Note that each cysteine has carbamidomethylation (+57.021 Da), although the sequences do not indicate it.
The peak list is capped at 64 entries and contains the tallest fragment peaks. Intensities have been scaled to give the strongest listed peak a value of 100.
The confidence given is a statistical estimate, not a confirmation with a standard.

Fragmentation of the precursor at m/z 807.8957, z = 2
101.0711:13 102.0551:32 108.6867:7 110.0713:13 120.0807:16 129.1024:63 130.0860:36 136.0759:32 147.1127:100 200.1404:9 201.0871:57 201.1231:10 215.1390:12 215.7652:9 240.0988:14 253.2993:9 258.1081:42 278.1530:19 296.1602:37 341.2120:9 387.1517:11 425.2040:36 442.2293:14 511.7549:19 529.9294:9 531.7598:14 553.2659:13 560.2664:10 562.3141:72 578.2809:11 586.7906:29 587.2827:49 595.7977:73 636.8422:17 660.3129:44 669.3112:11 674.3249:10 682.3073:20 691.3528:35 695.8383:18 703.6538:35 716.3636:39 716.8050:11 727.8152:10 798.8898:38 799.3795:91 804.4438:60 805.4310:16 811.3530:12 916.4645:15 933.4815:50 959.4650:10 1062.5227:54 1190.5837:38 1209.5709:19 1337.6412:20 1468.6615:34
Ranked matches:
#1 [Gln->pyro-Glu]-QLAEQEELERQMK	confident
Molecular formula: C67H111N19O25S; Theoretical neutral mass: 1613.7719 Da; Precursor error: +3.0 ppm; Cleavages seen: 11 of 12; From protein: Switch-associated protein 70 (SWAP70, Q9UH65); Taxon: Homo sapiens; Measured neutral mass: 1613.777 Da
Identified fragments: 147.1127 is y1; 278.1530 is y2; 562.3141 is y4; 691.3528 is y5; 804.4438 is y6; 933.4815 is y7; 1062.5227 is y8; 531.7598 is y8++; 1190.5837 is y9; 595.7977 is y9++; 660.3129 is y10++; 695.8383 is y11++; 296.1602 is b3; 425.2040 is b4; 553.2659 is b5; 682.3073 is b6; 811.3530 is b7; 1209.5709 is b10; 1337.6412 is b11; 669.3112 is b11++; 1468.6615 is b12; 129.1024 is y1-H2O; 130.0860 is y1-NH3; 674.3249 is y5-NH3; 916.4645 is y7-NH3; 586.7906 is y9-H2O++; 587.2827 is y9-NH3++; 798.8898 is p-H2O++; 799.3795 is p-NH3++; 201.0871 is AE internal; 240.0988 is EQ-H2O internal; 258.1081 is EQ internal; 387.1517 is EQE internal; 442.2293 is LAEQ internal; 101.0711 is imm. Q; 102.0551 is imm. E

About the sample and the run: Sampled organism(s): Homo sapiens. Experimental condition: material: colorectal tissue, microdissected cells (FFPE); clinical group: adenoma. Digestion: trypsin. Fragmentation type: HCD.